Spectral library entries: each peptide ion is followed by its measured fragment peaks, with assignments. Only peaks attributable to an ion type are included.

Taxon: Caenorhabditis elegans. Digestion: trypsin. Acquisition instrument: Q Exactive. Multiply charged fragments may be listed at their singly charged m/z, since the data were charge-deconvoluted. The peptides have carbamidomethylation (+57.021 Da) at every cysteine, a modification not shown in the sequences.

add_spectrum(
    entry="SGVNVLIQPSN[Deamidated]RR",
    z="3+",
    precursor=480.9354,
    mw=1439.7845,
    moz=np.array([145.060, 158.093, 175.119, 186.123, 214.118, 244.129, 315.669, 327.203, 331.220, 341.147, 474.936, 590.821, 613.309, 630.336, 648.870, 677.379, 871.471, 984.556, 1083.625, 1197.670]),
    int=np.array([21, 24, 199, 66, 172, 61, 54, 25, 180, 29, 23, 53, 138, 56, 29, 26, 205, 512, 287, 1000]),
    assignment=["b2", "y1-NH3", "y1", "internal VN-CO", "internal VN", "b3", "y5²⁺", "internal NVL", "y2", "b4-NH3", "parent-H2O³⁺", "y10-NH3²⁺", "y5-NH3", "y5", "y11²⁺", "y12²⁺", "y7", "y8", "y9", "y10"]
)
Confidence in the match: near certain, 98%

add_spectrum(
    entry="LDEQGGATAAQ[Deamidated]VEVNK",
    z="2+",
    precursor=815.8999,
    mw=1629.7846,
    moz=np.array([147.112, 201.123, 229.119, 244.130, 261.156, 358.162, 489.265, 588.338, 717.371, 788.419, 859.451, 960.506, 1088.544, 1145.581]),
    int=np.array([116, 267, 682, 119, 584, 303, 437, 182, 110, 430, 492, 736, 112, 1000]),
    assignment=["y1", "a2", "b2", "y2-NH3", "y2", "b3", "y4", "y5", "y6", "y7", "y8", "y9", "y11", "y12"]
)
Confidence in the match: near certain, 98%

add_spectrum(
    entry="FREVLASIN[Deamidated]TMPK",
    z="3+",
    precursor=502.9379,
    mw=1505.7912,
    moz=np.array([147.112, 226.155, 244.165, 375.207, 476.252, 532.286, 591.281, 645.368, 704.366, 716.409, 785.423, 791.402, 803.437]),
    int=np.array([200, 81, 423, 52, 145, 394, 1000, 374, 61, 146, 177, 113, 375]),
    assignment=["y1", "y2-H2O", "y2", "y3", "y4", "b4", "y5", "b5", "y6", "b6", "b7-H2O", "y7", "b7"]
)
Confidence in the match: near certain, 99%